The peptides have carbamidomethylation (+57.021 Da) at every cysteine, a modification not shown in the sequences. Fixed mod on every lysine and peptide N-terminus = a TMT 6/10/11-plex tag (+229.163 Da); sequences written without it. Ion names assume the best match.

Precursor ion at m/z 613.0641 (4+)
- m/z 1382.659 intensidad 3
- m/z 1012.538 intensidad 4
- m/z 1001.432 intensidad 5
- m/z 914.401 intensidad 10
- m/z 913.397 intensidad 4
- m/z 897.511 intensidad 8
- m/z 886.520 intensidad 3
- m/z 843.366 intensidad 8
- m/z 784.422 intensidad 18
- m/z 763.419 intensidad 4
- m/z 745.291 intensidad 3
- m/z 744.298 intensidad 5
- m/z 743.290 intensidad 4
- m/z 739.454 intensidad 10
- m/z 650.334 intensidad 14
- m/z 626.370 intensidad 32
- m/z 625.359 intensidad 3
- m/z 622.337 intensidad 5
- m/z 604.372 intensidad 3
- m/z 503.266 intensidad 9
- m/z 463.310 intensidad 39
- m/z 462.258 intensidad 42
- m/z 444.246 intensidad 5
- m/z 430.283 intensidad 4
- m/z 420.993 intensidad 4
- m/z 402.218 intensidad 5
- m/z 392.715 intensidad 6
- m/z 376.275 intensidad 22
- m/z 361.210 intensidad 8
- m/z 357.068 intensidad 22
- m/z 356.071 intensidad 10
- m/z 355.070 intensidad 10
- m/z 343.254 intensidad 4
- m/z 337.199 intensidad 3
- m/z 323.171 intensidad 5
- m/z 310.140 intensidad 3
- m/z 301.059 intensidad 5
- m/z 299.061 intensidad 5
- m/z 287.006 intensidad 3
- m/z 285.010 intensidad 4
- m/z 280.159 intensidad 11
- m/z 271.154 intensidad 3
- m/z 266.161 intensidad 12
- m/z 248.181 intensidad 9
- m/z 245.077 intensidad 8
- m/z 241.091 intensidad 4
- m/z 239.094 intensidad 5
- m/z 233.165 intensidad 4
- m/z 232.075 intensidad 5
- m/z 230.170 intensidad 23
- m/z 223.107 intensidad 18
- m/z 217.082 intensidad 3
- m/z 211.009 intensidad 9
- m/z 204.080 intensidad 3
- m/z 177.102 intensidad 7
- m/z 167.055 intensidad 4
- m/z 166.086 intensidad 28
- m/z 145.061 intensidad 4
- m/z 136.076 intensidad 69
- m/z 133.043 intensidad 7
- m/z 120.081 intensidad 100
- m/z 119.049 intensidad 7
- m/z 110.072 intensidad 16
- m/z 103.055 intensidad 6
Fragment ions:
| m/z | ion |
|---|---|
| 120.081 | immonium F |
| 136.076 | immonium Y |
| 145.061 | GS internal |
| 217.082 | DE-CO internal |
| 230.170 | intact tag |
| 245.077 | DE internal |
| 323.171 | PPQ internal |
| 361.210 | b1 |
| 376.275 | y1 |
| 444.246 | b2-H2O |
| 462.258 | b2 |
| 463.310 | y2 |
| 626.370 | y3 |
| 739.454 | y4 |
| 784.422 | b5 |
| 886.520 | y5 |
| 897.511 | b6 |
| 1012.538 | b7 |
Candidates, best first:
1. MTPPQLDEDGSYFLYSK: almost certain
Mods: only the fixed ones
Precursor error: -0.6 ppm
Explained intensity: 55%
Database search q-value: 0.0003
Neutral mass: 2448.227 Da
Order not shown by the fragments: P3-Q5, E8-Y12

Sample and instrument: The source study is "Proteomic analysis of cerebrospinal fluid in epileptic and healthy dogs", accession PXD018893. The sample was sourced from Canis lupus familiaris. The sample: material: cerebrospinal fluid. Digested with trypsin. These spectra were measured on Q Exactive Plus.